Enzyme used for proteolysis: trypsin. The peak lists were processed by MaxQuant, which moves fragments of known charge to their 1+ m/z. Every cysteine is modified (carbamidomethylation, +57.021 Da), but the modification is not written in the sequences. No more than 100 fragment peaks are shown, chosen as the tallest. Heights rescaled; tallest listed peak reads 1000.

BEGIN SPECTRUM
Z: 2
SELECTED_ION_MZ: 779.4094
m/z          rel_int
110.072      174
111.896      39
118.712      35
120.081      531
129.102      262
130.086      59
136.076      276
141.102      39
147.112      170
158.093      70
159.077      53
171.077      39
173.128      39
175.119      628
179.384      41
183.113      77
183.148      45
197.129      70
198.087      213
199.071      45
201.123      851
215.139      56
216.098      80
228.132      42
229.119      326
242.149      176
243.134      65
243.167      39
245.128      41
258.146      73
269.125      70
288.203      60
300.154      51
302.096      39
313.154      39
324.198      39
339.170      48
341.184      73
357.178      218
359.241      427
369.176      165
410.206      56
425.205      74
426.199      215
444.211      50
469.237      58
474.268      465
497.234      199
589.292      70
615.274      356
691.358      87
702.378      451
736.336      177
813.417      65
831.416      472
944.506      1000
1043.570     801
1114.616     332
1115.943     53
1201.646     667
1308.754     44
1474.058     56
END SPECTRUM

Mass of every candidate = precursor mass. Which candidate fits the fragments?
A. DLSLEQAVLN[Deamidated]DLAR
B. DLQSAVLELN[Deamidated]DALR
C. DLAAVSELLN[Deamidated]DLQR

DLQSAVLELN[Deamidated]DALR, listed as B. Matched b and y ions: 6 for A, 14 for B and 3 for C.

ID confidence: 99%
Peak labels: {"y1-NH3": 158.09, "int SA": 159.08, "y1": 175.12, "int QS-H2O": 198.09, "a2": 201.12, "int LE-CO": 215.14, "int QS": 216.10, "b2": 229.12, "int LQ": 242.15, "int LE": 243.13, "int SAV": 258.15, "y2": 288.20, "int DAL": 300.15, "int N[Deamidated]DA": 302.10, "b3-H2O": 339.17, "b3": 357.18, "y3": 359.24, "b4-H2O": 426.20, "b4": 444.21, "y4": 474.27, "b5-H2O": 497.23, "y5": 589.29, "y6": 702.38, "y7-H2O": 813.42, "y7": 831.42, "y8": 944.51, "y9": 1043.57, "y10": 1114.62, "y11": 1201.65}